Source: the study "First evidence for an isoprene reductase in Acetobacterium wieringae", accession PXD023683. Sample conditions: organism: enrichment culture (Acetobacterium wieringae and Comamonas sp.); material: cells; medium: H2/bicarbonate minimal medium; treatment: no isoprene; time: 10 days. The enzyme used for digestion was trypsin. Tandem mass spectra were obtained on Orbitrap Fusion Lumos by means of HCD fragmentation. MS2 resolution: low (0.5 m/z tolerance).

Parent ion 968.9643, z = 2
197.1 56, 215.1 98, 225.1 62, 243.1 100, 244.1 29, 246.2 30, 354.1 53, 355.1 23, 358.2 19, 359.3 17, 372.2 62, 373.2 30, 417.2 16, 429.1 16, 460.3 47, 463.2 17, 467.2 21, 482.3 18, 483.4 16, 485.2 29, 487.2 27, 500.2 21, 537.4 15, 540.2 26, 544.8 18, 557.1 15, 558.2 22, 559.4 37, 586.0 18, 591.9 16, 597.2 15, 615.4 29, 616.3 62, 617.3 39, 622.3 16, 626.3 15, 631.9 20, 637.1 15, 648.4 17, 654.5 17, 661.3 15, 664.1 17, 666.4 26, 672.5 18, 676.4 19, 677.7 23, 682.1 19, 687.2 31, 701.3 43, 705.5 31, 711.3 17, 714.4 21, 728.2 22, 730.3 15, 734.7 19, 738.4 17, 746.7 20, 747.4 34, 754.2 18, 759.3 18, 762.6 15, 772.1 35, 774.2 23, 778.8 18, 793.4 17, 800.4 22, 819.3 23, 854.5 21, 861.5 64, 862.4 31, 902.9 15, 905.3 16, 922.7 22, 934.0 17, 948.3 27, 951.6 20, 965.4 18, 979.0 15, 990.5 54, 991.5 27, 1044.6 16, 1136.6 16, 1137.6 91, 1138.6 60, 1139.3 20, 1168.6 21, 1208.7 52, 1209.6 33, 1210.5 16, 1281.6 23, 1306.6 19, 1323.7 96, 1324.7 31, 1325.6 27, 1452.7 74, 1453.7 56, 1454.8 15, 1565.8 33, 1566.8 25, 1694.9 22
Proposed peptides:
1) EIELEDAFEN[Deamidated]MGAQLVK - 50%
2) EIELEDAFENMGAQ[Deamidated]LVK - 15%
3) other - 35%
The fragments leave the site open.
Observed mass: 1935.914 Da
Ions assigned, assuming the first: {"y2": 246.2, "y3": 359.3, "y6": 615.4, "y8": 861.5, "y9": 990.5, "y10": 1137.6, "y11": 1208.7, "y12": 1323.7, "y13": 1452.7, "y14": 1565.8, "y15": 1694.9, "b2": 243.1, "b3": 372.2, "b4": 485.2, "b7": 800.4, "b2-H2O": 225.1, "b4-H2O": 467.2, "b6-H2O": 711.3, "a2": 215.1, "y8 isotope": 862.4, "y9 isotope": 991.5, "y10 isotope": 1138.6, "y11 isotope": 1209.6, "y12 isotope": 1324.7, "y13 isotope": 1453.7, "y14 isotope": 1566.8}